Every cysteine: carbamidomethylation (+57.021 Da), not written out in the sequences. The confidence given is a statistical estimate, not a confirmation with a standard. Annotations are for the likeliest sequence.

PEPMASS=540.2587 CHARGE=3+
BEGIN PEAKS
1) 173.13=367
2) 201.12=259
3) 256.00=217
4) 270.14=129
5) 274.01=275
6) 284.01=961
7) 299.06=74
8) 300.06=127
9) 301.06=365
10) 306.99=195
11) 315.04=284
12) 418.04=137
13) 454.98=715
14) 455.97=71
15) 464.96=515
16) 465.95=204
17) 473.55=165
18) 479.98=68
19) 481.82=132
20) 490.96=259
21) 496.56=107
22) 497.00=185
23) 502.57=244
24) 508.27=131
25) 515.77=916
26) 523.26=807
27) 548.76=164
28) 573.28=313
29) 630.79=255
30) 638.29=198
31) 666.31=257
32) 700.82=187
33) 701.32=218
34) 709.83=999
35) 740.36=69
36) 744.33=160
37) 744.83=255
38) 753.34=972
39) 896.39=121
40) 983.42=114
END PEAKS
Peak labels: 523.26 -> y5; 638.29 -> y6; 515.77 -> y9++; 573.28 -> y10++; 630.79 -> y11++; 666.31 -> y12++; 709.83 -> y13++; 473.55 -> y13+++; 753.34 -> y14++; 502.57 -> y14+++; 201.12 -> b2; 548.76 -> b10++; 700.82 -> y13-H2O++; 701.32 -> y13-NH3++; 744.33 -> y14-H2O++; 744.83 -> y14-NH3++; 270.14 -> b3-H2O; 173.13 -> a2; 508.27 -> internal DHRV
Shortlist:
1. LSSADDHRVN[+0.9840]SGFGR [99%]
Precursor error: +2.9 ppm; Explained intensity: 57%; Bond coverage: 8 of 14; Precursor neutral mass: 1617.754 Da; Residues whose order the peaks leave open: H7-V9, S11-R15

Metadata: The material is from Homo sapiens. The digestion used trypsin. Spectra were acquired by HCD fragmentation.